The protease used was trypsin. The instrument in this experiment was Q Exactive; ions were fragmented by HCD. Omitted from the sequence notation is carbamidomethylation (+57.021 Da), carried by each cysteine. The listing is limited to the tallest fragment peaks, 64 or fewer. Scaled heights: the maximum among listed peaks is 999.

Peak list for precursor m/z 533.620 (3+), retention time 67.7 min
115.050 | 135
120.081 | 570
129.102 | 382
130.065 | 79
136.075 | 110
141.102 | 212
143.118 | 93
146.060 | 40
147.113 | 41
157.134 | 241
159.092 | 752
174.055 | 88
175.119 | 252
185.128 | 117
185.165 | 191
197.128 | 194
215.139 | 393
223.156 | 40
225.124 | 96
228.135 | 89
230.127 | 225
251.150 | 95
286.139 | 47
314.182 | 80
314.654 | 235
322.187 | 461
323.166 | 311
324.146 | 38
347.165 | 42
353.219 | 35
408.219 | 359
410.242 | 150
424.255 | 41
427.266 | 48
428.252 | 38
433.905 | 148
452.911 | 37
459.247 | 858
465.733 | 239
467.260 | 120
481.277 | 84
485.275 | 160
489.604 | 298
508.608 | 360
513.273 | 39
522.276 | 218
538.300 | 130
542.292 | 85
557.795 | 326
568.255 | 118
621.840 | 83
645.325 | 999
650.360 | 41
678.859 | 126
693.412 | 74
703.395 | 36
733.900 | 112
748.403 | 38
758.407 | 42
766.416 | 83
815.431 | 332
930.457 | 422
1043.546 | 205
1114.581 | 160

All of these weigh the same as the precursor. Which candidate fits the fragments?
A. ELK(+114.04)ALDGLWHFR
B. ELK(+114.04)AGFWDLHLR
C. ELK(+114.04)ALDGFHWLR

Select A (ELK(+114.04)ALDGLWHFR). b and y ions with a match: 17 for A, 7 for B and 12 for C.

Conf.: very strong, 99%
Ions assigned:
  120.081 immonium F
  157.134 internal AL-CO
  159.092 immonium W
  175.119 y1
  185.128 internal AL
  215.139 a2
  225.124 b2-H2O
  230.127 y3^2
  286.139 internal LDG
  314.182 internal K(+114.04)A
  314.654 y4-NH3^2
  322.187 y2
  323.166 y4^2
  324.146 internal WH
  408.219 y6^2
  427.266 internal LK(+114.04)A
  452.911 y10^3
  459.247 y3
  465.733 y7^2
  467.260 b3-H2O
  485.275 b3
  513.273 y8-H2O^2
  522.276 y8^2
  538.300 b4-H2O
  542.292 internal K(+114.04)ALD
  557.795 y9^2
  645.325 y4
  678.859 y10^2
  758.407 y5
  766.416 b6-H2O
  815.431 y6
  930.457 y7
  1043.546 y8
  1114.581 y9